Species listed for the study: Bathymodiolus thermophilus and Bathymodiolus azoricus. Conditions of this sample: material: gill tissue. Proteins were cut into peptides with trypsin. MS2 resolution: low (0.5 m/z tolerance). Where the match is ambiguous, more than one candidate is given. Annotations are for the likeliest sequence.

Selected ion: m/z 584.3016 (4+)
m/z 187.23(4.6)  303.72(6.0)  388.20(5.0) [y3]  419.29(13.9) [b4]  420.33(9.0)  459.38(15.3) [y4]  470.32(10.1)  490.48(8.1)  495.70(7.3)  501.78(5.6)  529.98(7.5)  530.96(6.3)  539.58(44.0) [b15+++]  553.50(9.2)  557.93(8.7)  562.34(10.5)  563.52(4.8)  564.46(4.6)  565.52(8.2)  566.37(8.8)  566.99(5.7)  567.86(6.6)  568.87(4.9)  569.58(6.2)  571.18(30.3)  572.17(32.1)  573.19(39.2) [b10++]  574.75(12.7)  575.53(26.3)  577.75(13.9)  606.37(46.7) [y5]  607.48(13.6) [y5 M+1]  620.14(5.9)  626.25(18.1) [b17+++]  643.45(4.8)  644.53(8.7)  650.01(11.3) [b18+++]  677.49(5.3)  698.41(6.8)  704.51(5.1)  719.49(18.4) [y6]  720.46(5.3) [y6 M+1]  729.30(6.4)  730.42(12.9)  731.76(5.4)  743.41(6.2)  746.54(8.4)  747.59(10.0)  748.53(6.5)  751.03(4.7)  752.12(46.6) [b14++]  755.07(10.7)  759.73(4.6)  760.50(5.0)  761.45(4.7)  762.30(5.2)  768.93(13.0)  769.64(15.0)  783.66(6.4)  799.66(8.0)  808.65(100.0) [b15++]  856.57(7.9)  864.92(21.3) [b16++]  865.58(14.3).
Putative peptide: TTTDKHANM(+15.99)QAASELLFAQLK
Match probability: 0.99
Chemical formula: C100H164N28O34S | Monoisotopic mass: 2333.1685 Da | Matched intensity: 47% | Bonds covered: 7 of 20 | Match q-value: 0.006